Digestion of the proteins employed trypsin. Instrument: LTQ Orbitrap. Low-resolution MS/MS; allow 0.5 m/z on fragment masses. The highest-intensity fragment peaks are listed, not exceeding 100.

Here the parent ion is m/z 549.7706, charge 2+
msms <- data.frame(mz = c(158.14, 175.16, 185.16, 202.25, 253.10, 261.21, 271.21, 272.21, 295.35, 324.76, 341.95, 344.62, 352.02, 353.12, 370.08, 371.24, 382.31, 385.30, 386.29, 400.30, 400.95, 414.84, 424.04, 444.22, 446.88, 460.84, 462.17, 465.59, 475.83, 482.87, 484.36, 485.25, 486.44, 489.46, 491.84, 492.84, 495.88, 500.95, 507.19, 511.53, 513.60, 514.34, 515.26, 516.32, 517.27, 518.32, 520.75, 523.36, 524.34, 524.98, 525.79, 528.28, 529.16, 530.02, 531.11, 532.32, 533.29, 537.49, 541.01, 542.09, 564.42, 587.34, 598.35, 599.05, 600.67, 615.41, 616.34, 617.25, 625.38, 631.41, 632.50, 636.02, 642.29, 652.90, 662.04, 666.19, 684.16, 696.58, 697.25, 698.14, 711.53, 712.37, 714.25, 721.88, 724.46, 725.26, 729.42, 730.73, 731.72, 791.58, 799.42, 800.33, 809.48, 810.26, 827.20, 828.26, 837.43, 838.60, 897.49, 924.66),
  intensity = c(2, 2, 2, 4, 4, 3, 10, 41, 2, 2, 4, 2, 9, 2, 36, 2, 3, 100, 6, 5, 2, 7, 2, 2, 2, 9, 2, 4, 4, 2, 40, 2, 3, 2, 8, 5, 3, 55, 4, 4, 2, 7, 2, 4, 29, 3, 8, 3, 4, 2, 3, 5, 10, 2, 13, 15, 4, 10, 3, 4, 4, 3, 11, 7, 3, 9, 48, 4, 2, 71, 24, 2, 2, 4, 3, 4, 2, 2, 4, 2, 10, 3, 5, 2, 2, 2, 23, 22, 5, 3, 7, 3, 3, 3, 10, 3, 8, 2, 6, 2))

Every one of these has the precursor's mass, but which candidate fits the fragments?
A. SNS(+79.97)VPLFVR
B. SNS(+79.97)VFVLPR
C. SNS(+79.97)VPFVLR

B.

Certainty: good
Other candidates: S(+79.97)NSVFVLPR (speculative)
Interpreted peaks, taking the likeliest candidate: 175.16 [y(1)], 272.21 [y(2)], 385.30 [y(3)], 484.36 [y(4)], 631.41 [y(5)], 897.49 [y(7)], 202.25 [b(2)], 714.25 [b(6)], 185.16 [b(2)-17], 271.21 [b(3)-98], 352.02 [b(3)-17], 370.08 [b(4)-98], 517.27 [b(5)-98], 616.34 [b(6)-98], 697.25 [b(6)-17], 729.42 [b(7)-98], 809.48 [b(7)-18], 500.95 [parent-98(2+)], 353.12 [b(3)-17 isotope], 371.24 [b(4)-98 isotope], 386.29 [y(3) isotope], 485.25 [y(4) isotope], 518.32 [b(5)-98 isotope], 617.25 [b(6)-98 isotope], 632.50 [y(5) isotope], 698.14 [b(6)-17 isotope]